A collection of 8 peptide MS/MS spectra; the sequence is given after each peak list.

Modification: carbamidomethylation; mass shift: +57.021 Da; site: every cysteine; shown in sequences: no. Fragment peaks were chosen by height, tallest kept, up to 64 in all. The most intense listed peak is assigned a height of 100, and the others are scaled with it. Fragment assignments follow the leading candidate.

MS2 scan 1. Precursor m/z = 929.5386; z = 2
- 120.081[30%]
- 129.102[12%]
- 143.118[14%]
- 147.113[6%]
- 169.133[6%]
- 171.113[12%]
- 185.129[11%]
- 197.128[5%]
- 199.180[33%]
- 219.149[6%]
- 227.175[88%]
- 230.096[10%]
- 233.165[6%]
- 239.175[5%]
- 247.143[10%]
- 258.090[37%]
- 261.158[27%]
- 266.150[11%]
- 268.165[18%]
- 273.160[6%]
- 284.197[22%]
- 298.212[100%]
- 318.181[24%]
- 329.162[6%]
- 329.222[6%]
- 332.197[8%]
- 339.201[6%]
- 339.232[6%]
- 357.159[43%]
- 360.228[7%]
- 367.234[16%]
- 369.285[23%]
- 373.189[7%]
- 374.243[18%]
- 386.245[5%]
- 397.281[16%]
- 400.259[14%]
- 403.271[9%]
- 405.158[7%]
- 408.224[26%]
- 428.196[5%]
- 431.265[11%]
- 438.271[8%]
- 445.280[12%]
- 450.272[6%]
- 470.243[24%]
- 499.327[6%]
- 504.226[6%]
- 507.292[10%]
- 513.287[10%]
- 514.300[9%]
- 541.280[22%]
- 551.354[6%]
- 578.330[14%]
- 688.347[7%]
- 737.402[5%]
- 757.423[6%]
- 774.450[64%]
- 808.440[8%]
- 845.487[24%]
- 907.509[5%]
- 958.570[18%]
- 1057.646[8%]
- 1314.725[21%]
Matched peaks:
* 147.11 = y1 +K
* 261.16 = y2 +N
* 408.22 = y3 +F
* 507.29 = y4 +V
* 578.33 = y5 +A
* 774.45 = y7 +PV
* 845.49 = y8 +A
* 958.57 = y9 +L
* 1057.65 = y10 +V
* 1314.73 = y12 +PC
* 227.18 = b2 +LL
* 298.21 = b3 +A
* 397.28 = b4 +V
* 129.10 = y1-H2O
* 757.42 = y7-NH3
* 199.18 = a2
* 369.29 = a4
* 143.12 = internal AV-CO
* 169.13 = internal PV-CO
* 171.11 = internal AV
* 185.13 = internal LA
* 197.13 = internal PV
* 219.15 = internal VF-CO
* 230.10 = internal PC-CO
* 247.14 = internal VF
* 258.09 = internal PC
* 268.17 = internal APV
* 284.20 = internal LAV
* 318.18 = internal AVF
* 339.20 = internal APVA
* 357.16 = internal PCV
* 367.23 = internal PVAV
* 373.19 = internal CVL
* 405.16 = internal FPC
* 431.27 = internal LAVF
* 470.24 = internal PCVL
* 504.23 = internal VFPC
* 514.30 = internal PVAVF
* 541.28 = internal PCVLA
* 120.08 = immonium F
Interpretation: LLAVFPCVLAPVAVFNK
Confidence: 0.99

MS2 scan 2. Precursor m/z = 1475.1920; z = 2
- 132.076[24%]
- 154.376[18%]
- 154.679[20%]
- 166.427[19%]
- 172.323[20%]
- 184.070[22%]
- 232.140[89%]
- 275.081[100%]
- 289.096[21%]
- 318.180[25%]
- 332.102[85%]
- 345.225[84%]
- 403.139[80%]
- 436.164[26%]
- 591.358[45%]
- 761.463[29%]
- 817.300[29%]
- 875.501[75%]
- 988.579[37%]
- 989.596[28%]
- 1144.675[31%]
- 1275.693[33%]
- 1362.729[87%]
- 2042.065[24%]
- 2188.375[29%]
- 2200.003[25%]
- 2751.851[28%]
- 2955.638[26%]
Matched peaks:
* 232.14 = y2 +GR
* 345.23 = y3 +L
* 591.36 = y5 +FV
* 761.46 = y7 +GL
* 875.50 = y8 +N
* 988.58 = y9 +L
* 1144.68 = y11 +GV
* 1275.69 = y12 +M
* 1362.73 = y13 +S
* 275.08 = b2 +NC
* 332.10 = b3 +G
* 403.14 = b4 +A
* 289.10 = internal CGA
* 318.18 = internal GLF
* 436.16 = internal CGAF
Interpretation: NCGAFSTEEAEDYLSMGVLNGLFVLGR
Confidence: 0.90

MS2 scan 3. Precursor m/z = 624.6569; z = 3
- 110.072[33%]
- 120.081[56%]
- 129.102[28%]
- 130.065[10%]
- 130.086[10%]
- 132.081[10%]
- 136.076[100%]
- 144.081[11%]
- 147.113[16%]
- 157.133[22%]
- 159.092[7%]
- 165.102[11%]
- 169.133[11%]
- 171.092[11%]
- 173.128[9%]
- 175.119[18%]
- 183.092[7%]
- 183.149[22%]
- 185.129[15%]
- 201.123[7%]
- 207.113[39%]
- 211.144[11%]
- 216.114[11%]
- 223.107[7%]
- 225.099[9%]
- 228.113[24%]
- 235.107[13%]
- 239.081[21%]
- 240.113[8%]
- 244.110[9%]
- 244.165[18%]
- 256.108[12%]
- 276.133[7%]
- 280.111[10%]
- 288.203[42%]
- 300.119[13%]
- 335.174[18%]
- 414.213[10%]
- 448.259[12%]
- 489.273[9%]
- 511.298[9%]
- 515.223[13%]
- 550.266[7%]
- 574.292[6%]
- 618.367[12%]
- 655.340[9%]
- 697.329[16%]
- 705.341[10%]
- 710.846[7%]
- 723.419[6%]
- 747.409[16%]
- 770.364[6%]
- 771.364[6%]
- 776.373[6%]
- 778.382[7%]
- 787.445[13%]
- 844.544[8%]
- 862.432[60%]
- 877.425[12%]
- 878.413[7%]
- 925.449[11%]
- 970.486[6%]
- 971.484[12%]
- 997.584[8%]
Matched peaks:
* 147.11 = y1 +K
* 244.17 = y2 +P
* 489.27 = y5 +SSA
* 705.34 = y7 +TD
* 776.37 = y8 +A
* 877.43 = y9 +T
* 185.13 = b2 +AL
* 129.10 = y1-H2O
* 130.09 = y1-NH3
* 157.13 = a2
Interpretation: ALLDPSDIAVTATDSSAPK
Confidence: 0.90

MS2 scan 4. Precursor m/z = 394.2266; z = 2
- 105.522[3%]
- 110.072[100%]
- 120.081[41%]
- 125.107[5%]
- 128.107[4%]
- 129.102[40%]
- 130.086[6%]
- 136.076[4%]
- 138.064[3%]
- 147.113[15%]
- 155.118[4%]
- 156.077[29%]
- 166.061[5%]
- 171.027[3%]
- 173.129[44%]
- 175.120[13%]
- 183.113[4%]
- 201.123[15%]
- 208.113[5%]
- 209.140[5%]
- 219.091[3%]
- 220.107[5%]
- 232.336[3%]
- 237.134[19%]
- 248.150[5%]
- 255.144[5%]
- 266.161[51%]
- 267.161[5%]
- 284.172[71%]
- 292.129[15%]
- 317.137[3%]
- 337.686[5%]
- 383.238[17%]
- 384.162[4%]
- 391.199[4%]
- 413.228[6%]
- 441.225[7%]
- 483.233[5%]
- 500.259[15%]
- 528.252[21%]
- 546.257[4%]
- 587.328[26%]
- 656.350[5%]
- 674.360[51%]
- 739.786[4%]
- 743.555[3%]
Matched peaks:
* 147.11 = y1 +K
* 284.17 = y2 +H
* 383.24 = y3 +V
* 587.33 = y5 +GF
* 674.36 = y6 +S
* 337.69 = y6^2
* 201.12 = b2 +LS
* 129.10 = y1-H2O
* 130.09 = y1-NH3
* 266.16 = y2-H2O
* 656.35 = y6-H2O
* 183.11 = b2-H2O
* 173.13 = a2
* 209.14 = internal VH-CO
* 237.13 = internal VH
* 292.13 = internal SGF
* 391.20 = internal SGFV
* 441.23 = internal GFVH
* 110.07 = immonium H
* 120.08 = immonium F
Interpretation: LSGFVHK
Confidence: 0.98

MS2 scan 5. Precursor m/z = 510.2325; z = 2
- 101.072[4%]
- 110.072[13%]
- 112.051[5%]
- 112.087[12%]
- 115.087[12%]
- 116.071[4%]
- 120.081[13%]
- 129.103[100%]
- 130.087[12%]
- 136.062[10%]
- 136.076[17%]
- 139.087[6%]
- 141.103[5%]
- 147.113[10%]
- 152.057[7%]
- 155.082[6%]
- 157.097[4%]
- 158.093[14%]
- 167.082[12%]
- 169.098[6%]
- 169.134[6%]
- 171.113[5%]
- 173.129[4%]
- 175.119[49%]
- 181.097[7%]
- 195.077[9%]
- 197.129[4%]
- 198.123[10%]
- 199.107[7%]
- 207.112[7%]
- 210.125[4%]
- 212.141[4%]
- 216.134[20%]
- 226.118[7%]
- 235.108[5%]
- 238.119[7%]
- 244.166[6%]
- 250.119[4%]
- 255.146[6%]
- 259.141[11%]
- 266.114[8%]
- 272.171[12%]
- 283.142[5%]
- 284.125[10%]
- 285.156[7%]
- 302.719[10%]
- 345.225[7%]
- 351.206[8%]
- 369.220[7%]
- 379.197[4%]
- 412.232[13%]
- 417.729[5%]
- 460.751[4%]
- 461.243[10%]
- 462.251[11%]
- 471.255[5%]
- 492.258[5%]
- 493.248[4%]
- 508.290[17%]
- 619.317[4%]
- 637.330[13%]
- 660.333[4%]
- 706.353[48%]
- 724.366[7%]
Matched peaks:
* 175.12 = y1 +R
* 345.23 = y3 +GL
* 508.29 = y4 +Y
* 637.33 = y5 +E
* 216.13 = b2 +SK
* 158.09 = y1-NH3
* 619.32 = y5-H2O
* 706.35 = y6-H3PO4
* 417.73 = y7-H3PO4^2
* 198.12 = b2-H2O
* 199.11 = b2-NH3
* 285.16 = b3-H3PO4
* 461.24 = parent-H3PO4^2
* 112.09 = immonium R-NH3
* 136.08 = immonium Y
Interpretation: SKS[Phospho]EYGLR
Confidence: 0.98

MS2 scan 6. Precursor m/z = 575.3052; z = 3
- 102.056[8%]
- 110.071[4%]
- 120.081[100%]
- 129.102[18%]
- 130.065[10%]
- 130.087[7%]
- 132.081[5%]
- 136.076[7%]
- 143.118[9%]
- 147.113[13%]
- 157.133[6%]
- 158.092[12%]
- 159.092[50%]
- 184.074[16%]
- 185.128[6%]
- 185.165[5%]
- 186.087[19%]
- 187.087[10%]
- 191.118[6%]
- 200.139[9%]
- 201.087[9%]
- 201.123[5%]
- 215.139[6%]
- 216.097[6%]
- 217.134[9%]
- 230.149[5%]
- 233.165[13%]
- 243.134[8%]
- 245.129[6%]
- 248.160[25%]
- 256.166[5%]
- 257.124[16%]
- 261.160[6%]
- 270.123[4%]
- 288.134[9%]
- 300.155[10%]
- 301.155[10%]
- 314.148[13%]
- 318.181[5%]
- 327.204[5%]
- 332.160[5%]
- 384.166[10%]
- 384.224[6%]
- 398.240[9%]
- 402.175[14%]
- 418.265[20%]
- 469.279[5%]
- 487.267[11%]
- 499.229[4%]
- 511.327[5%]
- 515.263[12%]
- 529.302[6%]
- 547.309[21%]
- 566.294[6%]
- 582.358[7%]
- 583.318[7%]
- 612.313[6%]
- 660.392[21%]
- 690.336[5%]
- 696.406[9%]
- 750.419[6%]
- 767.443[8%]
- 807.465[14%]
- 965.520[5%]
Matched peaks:
* 147.11 = y1 +K
* 248.16 = y2 +T
* 418.27 = y4 +GI
* 547.31 = y5 +E
* 660.39 = y6 +I
* 807.47 = y7 +F
* 965.52 = y9 +SA
* 288.13 = b2 +WT
* 402.18 = b3 +N
* 515.26 = b4 +I
* 612.31 = b5 +P
* 129.10 = y1-H2O
* 130.09 = y1-NH3
* 230.15 = y2-H2O
* 201.12 = y4-NH3^2
* 529.30 = y5-H2O
* 270.12 = b2-H2O
* 384.17 = b3-H2O
* 487.27 = a4
* 215.14 = internal IT
* 216.10 = internal TN
* 217.13 = internal PF-CO
* 233.17 = internal FI-CO
* 243.13 = internal IE
* 245.13 = internal PF
* 261.16 = internal FI
* 300.16 = internal IEG
* 314.15 = internal PFS-H2O
* 332.16 = internal PFS
* 102.06 = immonium E
* 120.08 = immonium F
* 159.09 = immonium W
Interpretation: WTNIPFSAFIEGITK
Confidence: 0.99

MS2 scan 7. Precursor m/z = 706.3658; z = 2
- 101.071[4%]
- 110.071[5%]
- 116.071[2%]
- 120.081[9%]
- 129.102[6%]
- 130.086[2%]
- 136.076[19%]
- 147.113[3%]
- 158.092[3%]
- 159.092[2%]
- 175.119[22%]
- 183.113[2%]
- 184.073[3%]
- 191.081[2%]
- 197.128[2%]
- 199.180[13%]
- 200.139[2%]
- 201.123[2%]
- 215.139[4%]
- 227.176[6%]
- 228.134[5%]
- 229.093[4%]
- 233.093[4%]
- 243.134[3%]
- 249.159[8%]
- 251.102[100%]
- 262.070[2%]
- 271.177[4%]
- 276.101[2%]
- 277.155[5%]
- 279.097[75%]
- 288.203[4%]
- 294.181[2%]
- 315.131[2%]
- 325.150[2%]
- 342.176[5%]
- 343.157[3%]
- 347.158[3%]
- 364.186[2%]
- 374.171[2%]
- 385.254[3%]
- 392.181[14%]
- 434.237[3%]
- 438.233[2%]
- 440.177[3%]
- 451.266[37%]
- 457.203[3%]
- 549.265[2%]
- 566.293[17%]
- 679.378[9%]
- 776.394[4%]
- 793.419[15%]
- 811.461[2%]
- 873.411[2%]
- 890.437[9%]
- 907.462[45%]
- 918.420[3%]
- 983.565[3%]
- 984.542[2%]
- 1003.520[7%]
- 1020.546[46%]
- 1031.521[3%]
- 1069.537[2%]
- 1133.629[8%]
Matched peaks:
* 175.12 = y1 +R
* 288.20 = y2 +L
* 451.27 = y3 +Y
* 566.29 = y4 +D
* 679.38 = y5 +I
* 793.42 = y6 +N
* 907.46 = y7 +N
* 1020.55 = y8 +L
* 1133.63 = y9 +I
* 279.10 = b2 +DY
* 392.18 = b3 +I
* 158.09 = y1-NH3
* 271.18 = y2-NH3
* 434.24 = y3-NH3
* 549.27 = y4-NH3
* 776.39 = y6-NH3
* 890.44 = y7-NH3
* 1003.52 = y8-NH3
* 374.17 = b3-H2O
* 251.10 = a2
* 364.19 = a3
* 199.18 = internal IL-CO
* 200.14 = internal LN-CO
* 227.18 = internal IL
* 228.13 = internal LN
* 229.09 = internal NN
* 249.16 = internal YI-CO
* 277.16 = internal YI
* 342.18 = internal LNN
* 457.20 = internal NNID
* 136.08 = immonium Y
Interpretation: DYILNNIDYLR
Confidence: 0.99

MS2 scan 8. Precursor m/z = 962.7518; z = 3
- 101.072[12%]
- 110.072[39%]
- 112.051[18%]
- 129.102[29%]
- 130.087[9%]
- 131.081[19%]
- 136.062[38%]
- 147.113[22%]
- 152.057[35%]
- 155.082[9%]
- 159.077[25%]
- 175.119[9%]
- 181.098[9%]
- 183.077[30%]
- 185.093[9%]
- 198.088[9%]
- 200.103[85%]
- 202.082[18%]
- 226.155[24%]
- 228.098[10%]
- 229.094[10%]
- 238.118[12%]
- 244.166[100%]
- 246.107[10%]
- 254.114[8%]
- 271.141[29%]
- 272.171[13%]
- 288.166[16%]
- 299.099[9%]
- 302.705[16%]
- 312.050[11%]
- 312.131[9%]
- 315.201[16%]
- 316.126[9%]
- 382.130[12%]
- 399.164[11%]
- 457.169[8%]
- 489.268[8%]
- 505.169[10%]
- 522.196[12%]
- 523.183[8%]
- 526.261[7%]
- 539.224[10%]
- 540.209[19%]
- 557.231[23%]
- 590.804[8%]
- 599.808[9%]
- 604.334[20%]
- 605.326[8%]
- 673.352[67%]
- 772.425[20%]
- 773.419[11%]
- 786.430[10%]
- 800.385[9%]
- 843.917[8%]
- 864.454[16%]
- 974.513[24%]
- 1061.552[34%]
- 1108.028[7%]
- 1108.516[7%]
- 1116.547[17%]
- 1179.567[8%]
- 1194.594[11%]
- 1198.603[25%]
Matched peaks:
* 147.11 = y1 +K
* 244.17 = y2 +P
* 315.20 = y3 +A
* 489.27 = y5 +SS
* 673.35 = y7 +PS
* 786.43 = y8 +L
* 974.51 = y10 +ST
* 1061.55 = y11 +S
* 1198.60 = y12 +H
* 599.81 = y12^2
* 843.92 = y17^2
* 1116.55 = y22^2
* 159.08 = b2 +SA
* 246.11 = b3 +S
* 129.10 = y1-H2O
* 130.09 = y1-NH3
* 226.16 = y2-H2O
* 590.80 = y12-H2O^2
* 1108.03 = y22-NH3^2
* 228.10 = b3-H2O
* 457.17 = b5-NH3
* 557.23 = b6-H3PO4
* 131.08 = a2
* 155.08 = internal PG
* 185.09 = internal PS
* 202.08 = internal SN
* 229.09 = internal NN
* 312.13 = internal HSS
* 316.13 = internal SNN
* 110.07 = immonium H
Interpretation: SASNNT[Phospho]PGNNYSSSNIHSSTLPSSSAPK
Confidence: 0.85

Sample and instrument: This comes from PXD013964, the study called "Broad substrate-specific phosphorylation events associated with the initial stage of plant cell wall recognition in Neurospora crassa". The sample is from Neurospora crassa. The digesting enzyme was trypsin. Acquisition instrument: Q Exactive.